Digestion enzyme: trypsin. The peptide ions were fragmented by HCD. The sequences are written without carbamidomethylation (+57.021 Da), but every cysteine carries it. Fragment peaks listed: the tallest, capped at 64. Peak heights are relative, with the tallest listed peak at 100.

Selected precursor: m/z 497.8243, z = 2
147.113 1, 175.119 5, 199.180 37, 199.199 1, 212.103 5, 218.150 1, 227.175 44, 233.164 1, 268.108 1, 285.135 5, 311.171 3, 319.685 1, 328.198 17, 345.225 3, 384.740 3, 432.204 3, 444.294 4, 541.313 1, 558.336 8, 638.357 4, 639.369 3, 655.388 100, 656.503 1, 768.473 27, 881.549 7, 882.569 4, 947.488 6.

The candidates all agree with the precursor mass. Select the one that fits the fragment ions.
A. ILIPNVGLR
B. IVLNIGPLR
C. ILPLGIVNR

A, sequence ILIPNVGLR. The matched b and y ions number 10 for A, 2 for B and 6 for C.

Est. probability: 0.99
Peaks accounted for:
175.119 y(1)
345.225 y(3)
444.294 y(4)
558.336 y(5)
655.388 y(6)
328.198 y(6)^2
768.473 y(7)
384.740 y(7)^2
881.549 y(8)
227.175 b(2)
541.313 y(5)-NH3
638.357 y(6)-NH3
319.685 y(6)-NH3^2
199.180 a(2)
212.103 int(PN)
311.171 int(PNV)